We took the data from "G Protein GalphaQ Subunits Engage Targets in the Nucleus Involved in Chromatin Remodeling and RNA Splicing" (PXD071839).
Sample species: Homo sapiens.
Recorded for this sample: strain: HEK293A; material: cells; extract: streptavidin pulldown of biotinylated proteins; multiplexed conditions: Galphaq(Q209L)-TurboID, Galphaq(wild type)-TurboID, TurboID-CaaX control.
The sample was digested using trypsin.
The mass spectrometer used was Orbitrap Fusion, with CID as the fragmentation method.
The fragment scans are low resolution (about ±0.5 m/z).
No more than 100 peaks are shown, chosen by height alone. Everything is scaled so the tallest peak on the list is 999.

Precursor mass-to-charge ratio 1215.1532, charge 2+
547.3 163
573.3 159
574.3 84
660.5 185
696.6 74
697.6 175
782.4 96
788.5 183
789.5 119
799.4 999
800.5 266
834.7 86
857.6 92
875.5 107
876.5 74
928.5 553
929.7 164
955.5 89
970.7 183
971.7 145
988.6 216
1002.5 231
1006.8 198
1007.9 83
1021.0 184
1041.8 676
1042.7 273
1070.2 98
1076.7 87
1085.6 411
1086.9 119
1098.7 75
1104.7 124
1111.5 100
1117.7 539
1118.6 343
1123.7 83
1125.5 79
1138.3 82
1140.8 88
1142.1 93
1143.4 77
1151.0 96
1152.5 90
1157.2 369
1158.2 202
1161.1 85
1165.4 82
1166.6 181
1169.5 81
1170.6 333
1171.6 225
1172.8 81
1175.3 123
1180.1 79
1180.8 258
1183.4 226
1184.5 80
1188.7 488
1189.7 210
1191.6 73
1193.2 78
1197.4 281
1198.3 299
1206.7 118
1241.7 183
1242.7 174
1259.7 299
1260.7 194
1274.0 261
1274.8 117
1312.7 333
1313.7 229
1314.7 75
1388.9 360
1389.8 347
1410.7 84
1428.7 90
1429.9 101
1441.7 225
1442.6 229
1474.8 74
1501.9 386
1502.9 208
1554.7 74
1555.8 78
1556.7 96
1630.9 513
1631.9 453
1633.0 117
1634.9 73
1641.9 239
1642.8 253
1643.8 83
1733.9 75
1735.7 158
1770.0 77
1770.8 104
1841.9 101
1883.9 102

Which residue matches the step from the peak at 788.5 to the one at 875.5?
The residue mass of serine (S) is 87.0, which matches the gap of 87.0.

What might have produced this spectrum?
[TMTpro]-LELQSLEAAEIEPEAQAQR, probability 0.99

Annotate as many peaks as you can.
799.4 -> y7, 928.5 -> y8, 1117.7 -> b7, 1630.9 -> b12, 1188.7 -> b8, 1631.9 -> b12 13C, 1501.9 -> b11, 1388.9 -> b10, 1389.8 -> b10 13C, 1118.6 -> b7 13C, 1312.7 -> y12, 1170.6 -> y10, 1259.7 -> b9, 800.5 -> y7 13C, 1642.8 -> y15 13C, 1641.9 -> y15, 1313.7 -> y12 13C, 1442.6 -> y13 13C, 1441.7 -> y13, 1171.6 -> y10 13C, 988.6 -> b6, 1189.7 -> b8 13C, 1502.9 -> b11 13C, 1006.8 -> y18²⁺, 1260.7 -> b9 13C, 660.5 -> b3, 788.5 -> b4, 1241.7 -> y11, 970.7 -> b6-H2O, 1242.7 -> y11 13C, 547.3 -> b2, 573.3 -> y5, 789.5 -> b4 13C, 875.5 -> b5, 1770.8 -> y16 13C, 782.4 -> y7-NH3, 857.6 -> b5-H2O, 1152.5 -> y10-H2O, 1555.8 -> y14 13C, 1770.0 -> y16, 1554.7 -> y14

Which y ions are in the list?
y5, y7, y8, y10, y11, y12, y13, y14, y15, y16 and y18.